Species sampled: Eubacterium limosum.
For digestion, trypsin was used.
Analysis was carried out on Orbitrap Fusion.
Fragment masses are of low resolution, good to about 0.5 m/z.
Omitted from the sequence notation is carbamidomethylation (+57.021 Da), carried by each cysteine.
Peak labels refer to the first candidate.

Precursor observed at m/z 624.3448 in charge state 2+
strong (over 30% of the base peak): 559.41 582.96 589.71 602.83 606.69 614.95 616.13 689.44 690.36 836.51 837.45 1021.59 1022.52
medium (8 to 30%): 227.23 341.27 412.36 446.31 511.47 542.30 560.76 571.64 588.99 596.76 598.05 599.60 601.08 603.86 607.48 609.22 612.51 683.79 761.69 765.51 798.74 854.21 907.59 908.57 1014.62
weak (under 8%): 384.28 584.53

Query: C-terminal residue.
Lysine (K).

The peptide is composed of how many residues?
The peptide is 11 residues long.

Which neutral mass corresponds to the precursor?
Neutral mass = 2 × (m/z − 1.00728) = 1246.675 Da.

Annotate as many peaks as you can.
689.44: y6, 1021.59: y9, 836.51: y7, 559.41: b5, 1022.52: y9 M+1, 690.36: y6 M+1, 837.45: y7 M+1, 614.95: precursor-H2O²⁺, 412.36: b4, 907.59: y8, 227.23: b2, 511.47: y9²⁺, 341.27: b3, 542.30: b5-NH3, 1014.62: b9, 908.57: y8 M+1, 384.28: a4

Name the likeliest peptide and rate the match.
IINAFPNMISK [99%]

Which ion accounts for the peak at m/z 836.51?
The signal at m/z 836.51 is annotated y7: the last 7 residues (FPNMISK), charge 1+.